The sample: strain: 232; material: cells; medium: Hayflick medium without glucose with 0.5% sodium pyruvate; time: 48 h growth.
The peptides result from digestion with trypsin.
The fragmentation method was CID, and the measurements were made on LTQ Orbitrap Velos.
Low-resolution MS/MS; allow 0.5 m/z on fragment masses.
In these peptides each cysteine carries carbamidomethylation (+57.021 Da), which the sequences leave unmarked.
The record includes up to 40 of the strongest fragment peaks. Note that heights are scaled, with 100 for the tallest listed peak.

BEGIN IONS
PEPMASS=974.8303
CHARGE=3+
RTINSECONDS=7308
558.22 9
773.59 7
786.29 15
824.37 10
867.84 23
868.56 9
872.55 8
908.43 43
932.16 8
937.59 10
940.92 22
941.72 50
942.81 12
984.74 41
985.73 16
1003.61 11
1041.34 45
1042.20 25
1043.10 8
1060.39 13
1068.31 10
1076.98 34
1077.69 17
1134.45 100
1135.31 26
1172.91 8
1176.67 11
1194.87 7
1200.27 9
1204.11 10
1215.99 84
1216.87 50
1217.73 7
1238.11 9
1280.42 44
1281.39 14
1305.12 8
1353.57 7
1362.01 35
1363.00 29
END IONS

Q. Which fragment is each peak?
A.
y5 558.22
y7 773.59
y8 872.55
y14²⁺ 786.29
y15²⁺ 867.84
y16²⁺ 940.92
y17²⁺ 984.74
y18²⁺ 1041.34
y19²⁺ 1076.98
y20²⁺ 1134.45
y21²⁺ 1215.99
y22²⁺ 1280.42
y23²⁺ 1362.01
y23³⁺ 908.43
y16-H2O²⁺ 932.16
b7-H2O 824.37

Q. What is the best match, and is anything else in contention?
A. SLYEYDALSFYSQLQELVSKPNSIK 99%

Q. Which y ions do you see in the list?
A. y5, y7, y8, y14, y15, y16, y17, y18, y19, y20, y21, y22 and y23.

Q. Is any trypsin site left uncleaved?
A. None present.

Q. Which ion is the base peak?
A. That peak, m/z 1134.45, is y20²⁺: the last 20 residues (DALSFYSQLQELVSKPNSIK), charge 2+.

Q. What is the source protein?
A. Uncharacterized protein (mhp493, Q600G2, Mesomycoplasma hyopneumoniae), residues 376 to 400.